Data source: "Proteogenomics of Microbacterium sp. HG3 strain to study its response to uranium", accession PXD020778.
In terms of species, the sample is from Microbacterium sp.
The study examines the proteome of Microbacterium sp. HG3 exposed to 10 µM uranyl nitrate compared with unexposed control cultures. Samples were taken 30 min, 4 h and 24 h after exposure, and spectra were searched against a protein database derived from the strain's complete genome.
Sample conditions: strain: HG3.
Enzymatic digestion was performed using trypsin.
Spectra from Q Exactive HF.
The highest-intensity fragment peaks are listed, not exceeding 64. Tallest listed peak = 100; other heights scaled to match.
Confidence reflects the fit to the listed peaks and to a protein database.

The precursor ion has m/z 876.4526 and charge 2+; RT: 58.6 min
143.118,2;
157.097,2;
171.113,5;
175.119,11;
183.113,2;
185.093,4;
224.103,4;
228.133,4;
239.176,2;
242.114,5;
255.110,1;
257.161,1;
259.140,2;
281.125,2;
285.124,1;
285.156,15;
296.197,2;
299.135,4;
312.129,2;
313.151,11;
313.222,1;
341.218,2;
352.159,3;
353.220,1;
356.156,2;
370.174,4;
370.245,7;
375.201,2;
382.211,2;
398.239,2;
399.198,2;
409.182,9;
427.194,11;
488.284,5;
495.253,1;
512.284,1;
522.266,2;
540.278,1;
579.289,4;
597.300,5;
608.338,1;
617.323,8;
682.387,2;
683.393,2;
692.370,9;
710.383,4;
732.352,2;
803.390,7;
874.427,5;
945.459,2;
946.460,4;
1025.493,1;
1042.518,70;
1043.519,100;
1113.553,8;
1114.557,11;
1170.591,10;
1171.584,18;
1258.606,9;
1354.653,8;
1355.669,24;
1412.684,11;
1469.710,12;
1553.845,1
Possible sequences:
1) LGIGGPSGAPAAADELAER (confidence 0.99)
Modifications: none; Molecular formula: C74H122N22O27; Backbone bonds with an ion: 13 of 18; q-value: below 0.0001; Order not shown by the fragments: L1-G2, I3-G4, P6-G8, A17-E18
What each peak is: 143.118: a2 | 171.113: b2 | 175.119: y1 | 224.103: internal GPS-H2O | 228.133: internal GIG | 242.114: internal GPS | 285.156: internal GIGG | 299.135: internal GGPS | 313.151: internal PSGA | 313.222: a4 | 341.218: b4 | 370.245: a5 | 375.201: y3 | 398.239: b5 | 488.284: y4 | 617.323: y5 | 682.387: a9 | 692.370: b9-H2O | 710.383: b9 | 732.352: y6 | 803.390: y7 | 874.427: y8 | 945.459: y9 | 1025.493: y10-NH3 | 1042.518: y10 | 1113.553: y11 | 1354.653: y14